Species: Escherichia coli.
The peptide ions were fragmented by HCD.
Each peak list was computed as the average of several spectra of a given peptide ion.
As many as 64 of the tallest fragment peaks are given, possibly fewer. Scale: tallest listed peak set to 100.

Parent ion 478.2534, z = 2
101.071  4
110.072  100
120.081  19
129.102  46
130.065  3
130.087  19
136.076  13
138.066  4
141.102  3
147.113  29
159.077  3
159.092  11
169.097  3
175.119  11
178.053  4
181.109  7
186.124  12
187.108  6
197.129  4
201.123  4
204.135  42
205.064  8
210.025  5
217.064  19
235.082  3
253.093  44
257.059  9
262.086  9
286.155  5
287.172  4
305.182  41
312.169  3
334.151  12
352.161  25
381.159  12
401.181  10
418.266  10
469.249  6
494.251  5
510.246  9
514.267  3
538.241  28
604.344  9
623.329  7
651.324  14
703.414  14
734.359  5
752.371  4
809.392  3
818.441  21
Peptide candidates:
#1 HDVWITGK: 99%
Molecular formula: C44H66N12O12; Explained intensity: 79%
Ion assignments:
101.071  4 "n/a"
110.072  100 "imm. H"
120.081  19 "n/a"
129.102  46 "y(1)-H2O"
130.065  3 "n/a"
130.087  19 "y(1)-NH3"
136.076  13 "n/a"
138.066  4 "n/a"
141.102  3 "n/a"
147.113  29 "y(1)"
159.077  3 "int(TG)"
159.092  11 "imm. W"
169.097  3 "n/a"
175.119  11 "n/a"
178.053  4 "n/a"
181.109  7 "n/a"
186.124  12 "y(2)-H2O"
187.108  6 "y(2)-NH3"
197.129  4 "n/a"
201.123  4 "y(4)-NH3²⁺"
204.135  42 "y(2)"
205.064  8 "n/a"
210.025  5 "n/a"
217.064  19 "n/a"
235.082  3 "b(2)-H2O"
253.093  44 "b(2)"
257.059  9 "n/a"
262.086  9 "n/a"
286.155  5 "int(VW)"
287.172  4 "y(3)-H2O"
305.182  41 "y(3)"
312.169  3 "n/a"
334.151  12 "b(3)-H2O"
352.161  25 "b(3)"
381.159  12 "n/a"
401.181  10 "int(DVW)"
418.266  10 "y(4)"
469.249  6 "parent-H2O²⁺"
494.251  5 "n/a"
510.246  9 "a(4)"
514.267  3 "int(DVWI)"
538.241  28 "b(4)"
604.344  9 "y(5)"
623.329  7 "a(5)"
651.324  14 "b(5)"
703.414  14 "y(6)"
734.359  5 "b(6)-H2O"
752.371  4 "b(6)"
809.392  3 "b(7)"
818.441  21 "y(7)"